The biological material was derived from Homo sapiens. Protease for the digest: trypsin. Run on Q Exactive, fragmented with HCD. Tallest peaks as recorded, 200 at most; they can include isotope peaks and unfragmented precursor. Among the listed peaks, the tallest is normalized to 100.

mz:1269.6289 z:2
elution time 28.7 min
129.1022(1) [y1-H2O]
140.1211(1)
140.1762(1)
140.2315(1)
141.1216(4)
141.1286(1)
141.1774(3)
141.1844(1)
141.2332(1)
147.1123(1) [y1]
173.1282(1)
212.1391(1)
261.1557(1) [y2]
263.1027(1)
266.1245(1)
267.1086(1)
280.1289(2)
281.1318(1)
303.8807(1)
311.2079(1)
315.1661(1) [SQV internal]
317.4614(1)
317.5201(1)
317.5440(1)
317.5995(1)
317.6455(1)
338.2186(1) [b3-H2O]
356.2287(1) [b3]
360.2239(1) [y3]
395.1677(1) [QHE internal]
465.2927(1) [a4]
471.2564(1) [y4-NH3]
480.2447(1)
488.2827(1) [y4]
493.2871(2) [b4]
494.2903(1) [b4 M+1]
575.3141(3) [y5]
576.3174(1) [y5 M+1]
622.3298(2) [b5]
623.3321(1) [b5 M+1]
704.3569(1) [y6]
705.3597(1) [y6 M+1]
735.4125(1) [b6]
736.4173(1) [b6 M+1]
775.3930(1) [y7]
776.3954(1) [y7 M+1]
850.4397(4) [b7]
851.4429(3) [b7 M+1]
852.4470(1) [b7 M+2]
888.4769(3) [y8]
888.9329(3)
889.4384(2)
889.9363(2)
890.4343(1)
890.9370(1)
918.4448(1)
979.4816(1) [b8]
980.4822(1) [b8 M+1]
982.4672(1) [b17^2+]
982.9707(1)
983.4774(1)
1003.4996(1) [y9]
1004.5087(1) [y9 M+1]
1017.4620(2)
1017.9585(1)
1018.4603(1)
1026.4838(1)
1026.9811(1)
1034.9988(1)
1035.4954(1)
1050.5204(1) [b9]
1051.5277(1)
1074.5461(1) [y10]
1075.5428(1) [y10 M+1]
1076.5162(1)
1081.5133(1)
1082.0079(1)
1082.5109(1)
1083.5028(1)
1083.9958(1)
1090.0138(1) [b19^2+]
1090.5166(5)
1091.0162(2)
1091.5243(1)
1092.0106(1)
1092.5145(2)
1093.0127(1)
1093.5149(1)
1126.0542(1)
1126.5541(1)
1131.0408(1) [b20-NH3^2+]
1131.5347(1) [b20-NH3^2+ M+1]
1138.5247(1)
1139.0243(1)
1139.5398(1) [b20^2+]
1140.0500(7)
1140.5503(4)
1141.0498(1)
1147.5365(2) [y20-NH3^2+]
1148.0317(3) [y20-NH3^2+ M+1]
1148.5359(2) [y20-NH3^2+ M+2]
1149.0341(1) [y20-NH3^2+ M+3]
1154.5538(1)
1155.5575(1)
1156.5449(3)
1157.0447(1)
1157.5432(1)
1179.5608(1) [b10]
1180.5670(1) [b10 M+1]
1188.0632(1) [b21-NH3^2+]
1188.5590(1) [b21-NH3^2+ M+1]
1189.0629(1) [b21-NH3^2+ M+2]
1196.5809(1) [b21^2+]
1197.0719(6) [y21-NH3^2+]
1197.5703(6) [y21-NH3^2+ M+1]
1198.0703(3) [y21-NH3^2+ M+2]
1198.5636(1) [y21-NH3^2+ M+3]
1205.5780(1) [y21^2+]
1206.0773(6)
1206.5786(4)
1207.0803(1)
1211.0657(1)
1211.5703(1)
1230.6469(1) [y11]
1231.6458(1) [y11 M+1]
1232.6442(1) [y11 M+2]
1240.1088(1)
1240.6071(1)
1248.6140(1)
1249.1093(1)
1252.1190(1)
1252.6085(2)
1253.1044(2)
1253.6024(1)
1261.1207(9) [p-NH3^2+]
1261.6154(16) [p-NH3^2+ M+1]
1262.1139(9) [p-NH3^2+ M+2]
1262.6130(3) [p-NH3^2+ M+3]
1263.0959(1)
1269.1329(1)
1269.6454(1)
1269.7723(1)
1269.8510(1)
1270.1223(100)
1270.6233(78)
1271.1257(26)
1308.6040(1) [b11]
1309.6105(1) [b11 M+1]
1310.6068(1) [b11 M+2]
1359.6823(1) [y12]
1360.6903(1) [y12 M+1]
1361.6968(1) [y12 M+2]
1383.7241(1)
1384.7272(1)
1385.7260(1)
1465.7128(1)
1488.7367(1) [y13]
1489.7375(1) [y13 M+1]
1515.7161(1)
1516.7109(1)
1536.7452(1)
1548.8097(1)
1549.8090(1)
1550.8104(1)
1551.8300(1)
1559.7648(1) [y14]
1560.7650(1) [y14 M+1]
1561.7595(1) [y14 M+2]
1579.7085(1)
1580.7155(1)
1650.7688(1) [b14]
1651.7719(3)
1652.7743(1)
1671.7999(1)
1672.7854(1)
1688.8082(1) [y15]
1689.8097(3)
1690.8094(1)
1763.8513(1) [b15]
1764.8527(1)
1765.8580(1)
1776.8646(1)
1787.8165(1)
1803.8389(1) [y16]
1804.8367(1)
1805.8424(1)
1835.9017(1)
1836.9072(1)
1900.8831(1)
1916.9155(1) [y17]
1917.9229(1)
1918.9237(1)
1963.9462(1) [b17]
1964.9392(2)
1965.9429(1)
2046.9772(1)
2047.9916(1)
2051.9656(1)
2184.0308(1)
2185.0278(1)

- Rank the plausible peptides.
  KVQHELDEAEERADIAESQVNK
Estimated probability: 99%

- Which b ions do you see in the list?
  b3, b4, b5, b6, b7, b8, b9, b10, b11, b14, b15, b17, b19, b20 and b21.

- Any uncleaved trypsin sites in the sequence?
  Total missed: 2 (after K1 and R12).

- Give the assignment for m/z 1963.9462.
  It is b17 at m/z 1963.9462: the first 17 residues (KVQHELDEAEERADIAE), charge 1+.